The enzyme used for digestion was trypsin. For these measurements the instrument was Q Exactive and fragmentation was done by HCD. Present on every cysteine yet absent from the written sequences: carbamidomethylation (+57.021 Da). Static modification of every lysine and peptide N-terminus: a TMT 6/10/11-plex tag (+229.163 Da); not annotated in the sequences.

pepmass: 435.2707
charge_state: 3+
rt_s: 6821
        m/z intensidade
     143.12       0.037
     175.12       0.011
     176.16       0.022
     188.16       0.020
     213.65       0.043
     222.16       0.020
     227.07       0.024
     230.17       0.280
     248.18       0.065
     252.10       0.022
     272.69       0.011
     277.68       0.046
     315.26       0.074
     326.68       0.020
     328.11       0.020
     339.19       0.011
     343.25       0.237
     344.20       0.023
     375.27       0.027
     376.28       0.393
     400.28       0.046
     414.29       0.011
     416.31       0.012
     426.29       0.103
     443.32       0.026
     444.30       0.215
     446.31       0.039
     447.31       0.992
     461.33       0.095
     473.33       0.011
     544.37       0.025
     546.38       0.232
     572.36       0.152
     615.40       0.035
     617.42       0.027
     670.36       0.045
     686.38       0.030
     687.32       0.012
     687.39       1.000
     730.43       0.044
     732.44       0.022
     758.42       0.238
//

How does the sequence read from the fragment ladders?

The neutral mass calculated from the precursor m/z 435.2707 and charge 3+ is 1302.790 Da.

y series, read from the C-terminus, starting from water plus a proton (19.018):
y1 376.28: +357.26 = K(+229.16)
y2 447.31: +71.03 = A
y3 546.38: +99.07 = V
y4 617.42: +71.04 = A
y5 732.44: +115.02 = D
Final y -> MH+: 571.36 = a mass that would fit R + W, after taking off the terminal +229.16

b series, reading in from the N-terminus, initial value a proton (1.007):
b1 343.25: +342.24 = L/I with the terminal +229.16
b2 444.30: +101.05 = T
b3 572.36: +128.06 = Q
b4 687.39: +115.03 = D
b5 758.42: +71.03 = A
Last b -> MH+ - H2O (whole peptide): 527.37 = a gap, left open

LTQDAVAK matches; calculated mass 1302.791 Da. The masses do not tell L from I, so that choice is not read from the ladders.

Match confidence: secure, 99%
Fragment matches:
230.17,intact tag
315.26,a1
343.25,b1
376.28,y1
416.31,a2
426.29,b2-H2O
444.30,b2
447.31,y2
544.37,a3
546.38,y3
572.36,b3
617.42,y4
670.36,b4-NH3
687.39,b4
730.43,a5
732.44,y5
758.42,b5